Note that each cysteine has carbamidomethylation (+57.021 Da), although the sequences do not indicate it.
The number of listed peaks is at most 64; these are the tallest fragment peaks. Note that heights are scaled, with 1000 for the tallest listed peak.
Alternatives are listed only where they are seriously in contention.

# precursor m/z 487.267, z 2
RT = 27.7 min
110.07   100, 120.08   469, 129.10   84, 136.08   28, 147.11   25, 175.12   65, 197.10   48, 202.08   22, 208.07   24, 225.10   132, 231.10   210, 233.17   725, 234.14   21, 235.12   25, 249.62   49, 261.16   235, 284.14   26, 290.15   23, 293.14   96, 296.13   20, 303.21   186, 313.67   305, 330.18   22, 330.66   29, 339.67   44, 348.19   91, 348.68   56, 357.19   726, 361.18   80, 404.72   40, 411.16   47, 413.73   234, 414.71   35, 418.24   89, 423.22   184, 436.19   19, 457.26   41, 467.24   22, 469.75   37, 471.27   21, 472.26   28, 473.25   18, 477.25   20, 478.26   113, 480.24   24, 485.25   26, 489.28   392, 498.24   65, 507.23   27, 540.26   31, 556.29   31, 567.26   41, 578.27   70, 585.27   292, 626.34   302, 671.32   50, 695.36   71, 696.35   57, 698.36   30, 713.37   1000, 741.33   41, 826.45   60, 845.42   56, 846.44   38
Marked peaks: [(147.11, "y1"), (303.21, "y2"), (418.24, "y3"), (489.28, "y4"), (626.34, "y5"), (313.67, "y5++"), (713.37, "y6"), (357.19, "y6++"), (826.45, "y7"), (413.73, "y7++"), (261.16, "b2"), (485.25, "b4"), (556.29, "b5"), (671.32, "b6"), (129.10, "y1-H2O"), (471.27, "y4-H2O"), (695.36, "y6-H2O"), (404.72, "y7-H2O++"), (330.18, "b3-H2O"), (467.24, "b4-H2O"), (233.17, "a2"), (457.26, "a4"), (478.26, "parent-H2O++"), (197.10, "int. SH-CO"), (225.10, "int. SH"), (296.13, "int. SHA"), (411.16, "int. SHAD"), (480.24, "int. HADR"), (110.07, "H immonium"), (120.08, "F immonium")]
Possible sequences: {"FLSHADRK": "99%"}
Elemental formula: C43H68N14O12 | Monoisotopic mass: 972.5141 Da | Bonds covered: 7 of 7 | Species: Homo sapiens | Residues whose order the peaks leave open: none

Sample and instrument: This sample is of Homo sapiens origin. These are HCD spectra.